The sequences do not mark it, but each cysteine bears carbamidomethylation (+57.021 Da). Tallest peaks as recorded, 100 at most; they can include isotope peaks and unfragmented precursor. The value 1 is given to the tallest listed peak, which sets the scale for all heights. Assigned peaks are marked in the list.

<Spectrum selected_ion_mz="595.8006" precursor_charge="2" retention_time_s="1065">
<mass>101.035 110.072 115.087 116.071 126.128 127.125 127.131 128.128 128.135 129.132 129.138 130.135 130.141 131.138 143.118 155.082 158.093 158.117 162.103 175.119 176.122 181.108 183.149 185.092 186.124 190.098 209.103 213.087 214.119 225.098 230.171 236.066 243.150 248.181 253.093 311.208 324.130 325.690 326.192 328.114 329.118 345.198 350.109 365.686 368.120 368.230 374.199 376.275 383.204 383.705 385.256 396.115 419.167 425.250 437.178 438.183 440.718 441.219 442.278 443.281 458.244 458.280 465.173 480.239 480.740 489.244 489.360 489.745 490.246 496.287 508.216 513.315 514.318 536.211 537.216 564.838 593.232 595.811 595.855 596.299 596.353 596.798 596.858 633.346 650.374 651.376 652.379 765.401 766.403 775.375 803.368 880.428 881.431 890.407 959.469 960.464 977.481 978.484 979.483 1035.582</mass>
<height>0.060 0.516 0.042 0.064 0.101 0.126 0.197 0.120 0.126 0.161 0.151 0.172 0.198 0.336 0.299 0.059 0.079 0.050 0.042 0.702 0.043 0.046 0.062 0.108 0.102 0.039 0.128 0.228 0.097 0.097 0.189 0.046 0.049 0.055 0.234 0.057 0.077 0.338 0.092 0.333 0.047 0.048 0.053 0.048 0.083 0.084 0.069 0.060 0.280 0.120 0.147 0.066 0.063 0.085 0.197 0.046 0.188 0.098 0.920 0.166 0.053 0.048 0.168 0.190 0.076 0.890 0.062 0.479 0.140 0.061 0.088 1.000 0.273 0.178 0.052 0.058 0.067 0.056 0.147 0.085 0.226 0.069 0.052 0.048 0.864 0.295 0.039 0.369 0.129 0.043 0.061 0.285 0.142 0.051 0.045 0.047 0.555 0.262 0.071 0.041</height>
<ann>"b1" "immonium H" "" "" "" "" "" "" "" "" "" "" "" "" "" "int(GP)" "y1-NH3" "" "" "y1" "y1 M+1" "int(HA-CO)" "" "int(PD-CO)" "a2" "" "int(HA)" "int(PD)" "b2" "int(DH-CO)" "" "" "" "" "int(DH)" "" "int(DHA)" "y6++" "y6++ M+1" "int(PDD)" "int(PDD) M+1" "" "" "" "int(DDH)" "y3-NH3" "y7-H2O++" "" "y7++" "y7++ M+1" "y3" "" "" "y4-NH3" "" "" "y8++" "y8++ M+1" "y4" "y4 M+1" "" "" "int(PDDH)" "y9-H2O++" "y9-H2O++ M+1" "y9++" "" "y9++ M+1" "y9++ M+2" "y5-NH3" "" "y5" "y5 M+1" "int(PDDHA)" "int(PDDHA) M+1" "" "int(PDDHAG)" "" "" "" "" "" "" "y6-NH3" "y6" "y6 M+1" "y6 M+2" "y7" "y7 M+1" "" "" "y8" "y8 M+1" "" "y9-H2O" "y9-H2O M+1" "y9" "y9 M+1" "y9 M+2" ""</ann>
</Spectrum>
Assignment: (+43.01)-GLPDDHAGPIR
Est. probability: 99%
Mods: carbamylation on the N-terminus
Chemical formula: C50H79N17O17
Calculated mass: 1189.5840 Da
Precursor mass error: +2.2 ppm
Taxon: Homo sapiens
Measured neutral mass: 1189.587 Da
Residues whose order the peaks leave open: P9-I10

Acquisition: The sample was sourced from Homo sapiens. Sample conditions: strain: U1810; material: lung cancer cell line cells; time: 32 h after transfection; method: TMT-10plex, HiRIEF, Q Exactive. The digest was prepared with trypsin. Peptide fragmentation: HCD.